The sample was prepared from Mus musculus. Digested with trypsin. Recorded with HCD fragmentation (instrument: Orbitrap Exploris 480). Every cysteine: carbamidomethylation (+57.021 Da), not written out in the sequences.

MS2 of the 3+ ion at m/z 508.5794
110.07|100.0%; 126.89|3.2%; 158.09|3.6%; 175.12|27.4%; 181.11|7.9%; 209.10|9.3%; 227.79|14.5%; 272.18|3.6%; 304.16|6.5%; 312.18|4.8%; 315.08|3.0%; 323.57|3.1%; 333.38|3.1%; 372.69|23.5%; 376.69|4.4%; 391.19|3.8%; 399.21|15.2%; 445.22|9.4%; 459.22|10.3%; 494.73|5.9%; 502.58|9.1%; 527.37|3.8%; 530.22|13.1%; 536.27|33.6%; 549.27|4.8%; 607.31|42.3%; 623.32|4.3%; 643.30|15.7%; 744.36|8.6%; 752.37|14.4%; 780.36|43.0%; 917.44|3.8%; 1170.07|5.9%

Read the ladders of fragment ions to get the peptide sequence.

The precursor at m/z 508.5794 with charge 3+ has a neutral mass of 1522.716 Da.

Stepping through the y ions from the C-terminus, beginning from water plus a proton (19.018):
y1 175.12: +156.10 = R
y2 312.18: +137.06 = H
y3 399.21: +87.03 = S
y4 536.27: +137.06 = H
y5 607.31: +71.04 = A
y6 744.36: +137.05 = H
What is left from the last y ion to MH+: 779.36 = a gap of unknown composition

b ladder from the N-terminus, baseline proton = 1.007:
b? 530.22: +529.21 = a gap of unknown composition
b? 643.30: +113.08 = L/I
b? 780.36: +137.06 = H

These singly charged ions give only part of the sequence: (529.21 Da)LHHAHSHR. Read L as L or I.

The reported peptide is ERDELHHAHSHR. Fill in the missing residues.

529.21 Da is ERDE, whose residues add up to 529.213.
Whole peptide: calculated 1522.714 Da, measured 1522.716.

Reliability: secure
Peaks accounted for: 110.07 = imm(H) | 158.09 = y1-NH3 | 175.12 = y1 | 181.11 = int. HA-CO | 209.10 = int. HA | 304.16 = y5^2+ | 312.18 = y2 | 372.69 = y6^2+ | 399.21 = y3 | 459.22 = b7^2+ | 494.73 = b8^2+ | 502.58 = prec-H2O^3+ | 530.22 = b4 | 536.27 = y4 | 607.31 = y5 | 643.30 = b5 | 744.36 = y6 | 752.37 = a6 | 780.36 = b6